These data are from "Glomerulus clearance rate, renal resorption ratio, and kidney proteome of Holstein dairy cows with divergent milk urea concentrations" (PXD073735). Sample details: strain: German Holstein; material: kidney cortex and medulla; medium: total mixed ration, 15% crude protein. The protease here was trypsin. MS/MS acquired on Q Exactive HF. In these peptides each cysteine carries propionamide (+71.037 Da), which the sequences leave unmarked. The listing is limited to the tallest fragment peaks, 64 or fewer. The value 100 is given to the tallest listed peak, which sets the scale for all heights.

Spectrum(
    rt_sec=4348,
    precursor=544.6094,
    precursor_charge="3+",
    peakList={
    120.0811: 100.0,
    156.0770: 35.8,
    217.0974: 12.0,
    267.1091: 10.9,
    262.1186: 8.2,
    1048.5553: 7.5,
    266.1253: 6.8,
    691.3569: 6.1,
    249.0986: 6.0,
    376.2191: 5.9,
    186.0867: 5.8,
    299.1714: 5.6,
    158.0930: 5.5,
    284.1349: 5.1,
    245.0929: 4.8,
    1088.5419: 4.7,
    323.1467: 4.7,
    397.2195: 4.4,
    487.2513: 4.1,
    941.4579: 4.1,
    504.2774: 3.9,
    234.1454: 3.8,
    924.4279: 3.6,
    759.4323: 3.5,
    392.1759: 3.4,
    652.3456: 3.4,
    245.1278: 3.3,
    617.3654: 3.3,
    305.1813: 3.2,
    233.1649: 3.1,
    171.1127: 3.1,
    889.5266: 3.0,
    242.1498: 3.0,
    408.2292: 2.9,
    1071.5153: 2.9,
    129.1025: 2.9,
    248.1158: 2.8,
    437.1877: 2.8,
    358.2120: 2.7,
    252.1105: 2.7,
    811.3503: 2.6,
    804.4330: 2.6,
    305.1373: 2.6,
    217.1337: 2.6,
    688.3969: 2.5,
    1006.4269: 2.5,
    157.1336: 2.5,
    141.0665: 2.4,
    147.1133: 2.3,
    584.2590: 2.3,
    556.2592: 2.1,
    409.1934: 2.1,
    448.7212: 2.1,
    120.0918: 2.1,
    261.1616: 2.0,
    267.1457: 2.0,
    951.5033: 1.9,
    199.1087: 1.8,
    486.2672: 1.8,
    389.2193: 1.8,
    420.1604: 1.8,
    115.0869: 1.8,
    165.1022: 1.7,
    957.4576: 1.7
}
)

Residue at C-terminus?
H = histidine.

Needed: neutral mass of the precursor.
1630.806 Da, i.e. (m/z − 1.00728) × 3.

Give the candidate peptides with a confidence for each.
FNANHPFLFFIQH
Probability: 99%

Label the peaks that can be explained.
156.0770 = y1; 284.1349 = y2; 397.2195 = y3; 691.3569 = y5; 804.4330 = y6; 951.5033 = y7; 1048.5553 = y8; 262.1186 = b2; 584.2590 = b5; 941.4579 = b8; 1088.5419 = b9; 266.1253 = y2-H2O; 267.1091 = y2-NH3; 245.0929 = b2-NH3; 811.3503 = b7-NH3; 924.4279 = b8-NH3; 1071.5153 = b9-NH3; 556.2592 = a5; 158.0930 = internal NA-CO; 186.0867 = internal NA; 217.1337 = internal PF-CO; 233.1649 = internal FL-CO; 242.1498 = internal IQ; 245.1278 = internal PF; 252.1105 = internal NH; 261.1616 = internal FL; 323.1467 = internal ANH; 358.2120 = internal PFL; 389.2193 = internal FIQ; 408.2292 = internal FLF; 437.1877 = internal NANH; 652.3456 = internal PFLFF; 120.0811 = imm(F)

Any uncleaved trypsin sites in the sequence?
No site was missed.